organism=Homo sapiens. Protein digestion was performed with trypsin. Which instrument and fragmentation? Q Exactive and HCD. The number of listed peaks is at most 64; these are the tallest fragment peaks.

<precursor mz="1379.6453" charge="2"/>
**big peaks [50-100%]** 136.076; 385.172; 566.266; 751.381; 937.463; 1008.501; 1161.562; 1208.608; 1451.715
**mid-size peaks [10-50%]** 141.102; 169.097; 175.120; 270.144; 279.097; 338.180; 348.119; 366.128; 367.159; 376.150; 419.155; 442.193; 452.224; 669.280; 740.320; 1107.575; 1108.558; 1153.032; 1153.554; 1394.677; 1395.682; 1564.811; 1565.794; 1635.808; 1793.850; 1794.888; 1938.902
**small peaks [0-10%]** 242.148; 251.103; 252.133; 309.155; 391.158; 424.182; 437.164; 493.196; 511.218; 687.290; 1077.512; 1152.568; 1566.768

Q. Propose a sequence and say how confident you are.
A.
  YDSAPATDGSGTALGWTVAWK[+57.0215]NNYR 0.90

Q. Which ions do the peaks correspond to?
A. 566.27 is y4, 1008.50 is y7, 385.17 is internal PATD, 937.46 is y6, 1451.72 is y11, 751.38 is y5, 1208.61 is y9, 136.08 is imm. Y, 1161.56 is y21²⁺, 1564.81 is y12, 348.12 is b3-H2O, 175.12 is y1, 1107.58 is y8, 169.10 is internal AP, 279.10 is b2, 1153.03 is y21-NH3²⁺, 270.14 is internal PAT, 452.22 is y3, 366.13 is b3, 1635.81 is y13, 419.16 is b4-H2O, 1395.68 is y10 iso1, 1394.68 is y10, 442.19 is internal PATDG, 141.10 is internal AP-CO, 338.18 is y2, 1077.51 is y19²⁺, 1152.57 is y21-H2O²⁺, 252.13 is internal PAT-H2O, 437.16 is b4, 251.10 is a2, 242.15 is internal ALG

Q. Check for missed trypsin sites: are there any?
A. Zero.

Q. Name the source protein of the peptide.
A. Streptavidin (P22629, Streptomyces avidinii), residues 84 to 108.

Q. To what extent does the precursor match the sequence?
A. The m/z should be 1379.6464 in theory, so the error is -0.8 ppm.